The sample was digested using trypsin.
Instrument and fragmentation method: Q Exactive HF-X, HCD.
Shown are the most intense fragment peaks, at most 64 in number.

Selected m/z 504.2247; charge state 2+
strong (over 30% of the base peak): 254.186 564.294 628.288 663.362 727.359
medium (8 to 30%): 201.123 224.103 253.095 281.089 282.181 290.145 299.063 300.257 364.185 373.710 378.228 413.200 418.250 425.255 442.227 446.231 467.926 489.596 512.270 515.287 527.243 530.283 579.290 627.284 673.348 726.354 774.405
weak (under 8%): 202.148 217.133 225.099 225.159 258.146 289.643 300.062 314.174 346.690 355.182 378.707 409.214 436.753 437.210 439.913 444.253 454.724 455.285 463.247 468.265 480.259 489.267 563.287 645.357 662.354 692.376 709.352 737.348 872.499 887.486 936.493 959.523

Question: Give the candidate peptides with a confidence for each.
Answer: S[Phospho]IVTNM[Oxidation]DK[Label:2H(4)] (98%)

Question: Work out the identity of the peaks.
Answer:
253.095	a2
281.089	b2
282.181	b3-H3PO4
355.182	y6-H2O^2+
364.185	y6^2+
413.200	y3
463.247	y4-CH4SO
527.243	y4
564.294	y5-CH4SO
628.288	y5
663.362	y6-CH4SO
709.352	y6-H2O
727.359	y6

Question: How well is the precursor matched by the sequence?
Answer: m/z calculated: 504.2245. Resulting error: +0.4 ppm.

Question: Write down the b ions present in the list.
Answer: b2.

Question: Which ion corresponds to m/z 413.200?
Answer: The signal at m/z 413.200 corresponds to y3, namely the last 3 residues (MDK), charge 1+.